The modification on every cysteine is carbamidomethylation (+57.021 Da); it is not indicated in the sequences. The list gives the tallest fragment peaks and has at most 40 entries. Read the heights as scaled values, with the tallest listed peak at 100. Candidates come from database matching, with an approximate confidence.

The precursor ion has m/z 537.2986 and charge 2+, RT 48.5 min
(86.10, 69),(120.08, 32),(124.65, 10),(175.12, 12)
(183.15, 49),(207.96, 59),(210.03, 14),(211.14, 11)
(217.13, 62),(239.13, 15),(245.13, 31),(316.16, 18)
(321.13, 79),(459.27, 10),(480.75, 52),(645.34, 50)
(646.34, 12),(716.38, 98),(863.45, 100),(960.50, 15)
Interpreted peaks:
| m/z | ion |
|---|---|
| 175.12 | y1 |
| 459.27 | y4 |
| 645.34 | y5 |
| 716.38 | y6 |
| 863.45 | y7 |
| 960.50 | y8 |
| 480.75 | y8²⁺ |
| 211.14 | b2 |
| 183.15 | a2 |
| 217.13 | PF-CO internal |
| 245.13 | PF internal |
| 316.16 | PFA internal |
| 86.10 | imm(L/I) |
| 120.08 | imm(F) |
Top candidate: LPFAWNGLR
Probability correct: 99%
Runners-up: none
Formula: C52H76N14O11
Calculated mass: 1072.5818 Da
Mass error: +0.8 ppm
Bond coverage: 6 of 8
Protein match: 6-deoxyerythronolide-B synthase (RAM_03175, A0A9R0NRA2)
Residues: 2810-2818
Order taken from the database: N6-L8

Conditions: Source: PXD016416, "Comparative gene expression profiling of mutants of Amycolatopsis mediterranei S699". The sample material stems from Amycolatopsis mediterranei S699. Digest: trypsin. The spectra were recorded on Q Exactive.